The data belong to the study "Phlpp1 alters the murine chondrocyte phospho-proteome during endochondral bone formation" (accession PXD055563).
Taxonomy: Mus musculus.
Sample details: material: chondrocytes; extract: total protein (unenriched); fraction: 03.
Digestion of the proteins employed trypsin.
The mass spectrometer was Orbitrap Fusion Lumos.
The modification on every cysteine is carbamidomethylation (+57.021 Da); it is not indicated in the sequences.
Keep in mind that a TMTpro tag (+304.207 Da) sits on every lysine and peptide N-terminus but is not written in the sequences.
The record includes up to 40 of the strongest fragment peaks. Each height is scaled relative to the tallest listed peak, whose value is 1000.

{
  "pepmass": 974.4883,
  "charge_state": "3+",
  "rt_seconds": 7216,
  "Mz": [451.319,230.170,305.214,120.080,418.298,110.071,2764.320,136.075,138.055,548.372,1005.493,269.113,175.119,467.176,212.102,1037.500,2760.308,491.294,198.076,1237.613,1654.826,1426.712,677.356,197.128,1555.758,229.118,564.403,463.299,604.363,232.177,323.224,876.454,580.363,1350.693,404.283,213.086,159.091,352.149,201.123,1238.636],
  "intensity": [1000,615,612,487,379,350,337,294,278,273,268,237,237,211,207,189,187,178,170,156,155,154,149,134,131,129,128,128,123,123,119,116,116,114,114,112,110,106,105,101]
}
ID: WGEAGAEYVVESTGVFTTMEK with a sodium ion in place of a proton (+21.982 Da); the site is not settled
Certainty: 40%
Neutral mass: 2920.443 Da
Fragment matches:
mz,ion
120.08,Imm-F
136.08,Imm-Y
159.09,Imm-W
305.21,intact tag
451.32,y1
463.30,a1
491.29,b1
677.36,b3
876.45,b6
1005.49,b7
1238.64,y8
1426.71,y10
1555.76,y11
1654.83,y12